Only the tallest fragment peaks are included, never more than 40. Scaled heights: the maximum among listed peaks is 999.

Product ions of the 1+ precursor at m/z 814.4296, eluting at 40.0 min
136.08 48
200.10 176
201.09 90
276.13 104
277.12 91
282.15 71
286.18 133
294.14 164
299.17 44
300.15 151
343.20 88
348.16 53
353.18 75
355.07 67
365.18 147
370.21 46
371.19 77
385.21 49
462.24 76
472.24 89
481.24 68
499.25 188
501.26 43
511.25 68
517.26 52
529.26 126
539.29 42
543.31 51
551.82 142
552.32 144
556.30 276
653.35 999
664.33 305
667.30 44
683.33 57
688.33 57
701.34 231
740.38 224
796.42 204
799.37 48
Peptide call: LPSSSGPGL - high, 99%
PTMs: none; Precursor error: -1.1 ppm; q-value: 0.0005; Protein: Calcineurin-binding protein cabin-1 (CABIN1, Q9Y6J0); Location: 1337-1345; Precursor neutral mass: 813.422 Da; Order not fixed by the main ion series: P2-S3, P7-G8
Marked peaks: 286.18 is y(3), 343.20 is y(4), 517.26 is y(6), 701.34 is y(8), 385.21 is b(4), 472.24 is b(5), 529.26 is b(6), 683.33 is b(8), 499.25 is y(6)-H2O, 511.25 is b(6)-H2O, 501.26 is a(6), 796.42 is p-H2O

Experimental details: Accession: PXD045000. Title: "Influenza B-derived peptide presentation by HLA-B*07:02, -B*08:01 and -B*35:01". Source organism: Homo sapiens. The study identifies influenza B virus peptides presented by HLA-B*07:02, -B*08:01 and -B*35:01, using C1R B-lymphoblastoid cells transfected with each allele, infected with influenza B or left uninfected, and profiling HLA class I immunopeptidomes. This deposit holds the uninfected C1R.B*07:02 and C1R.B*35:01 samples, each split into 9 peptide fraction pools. Sample details: strain: C1R.B*07:02; material: B-lymphoblastoid cells; genotype: transfected with HLA-B*07:02; treatment: uninfected; extract: HLA class I peptides immunopurified with W6/32 antibody; fraction: pool 2. Prep note: protease digestion skipped. Mass spectrometer used: Q Exactive.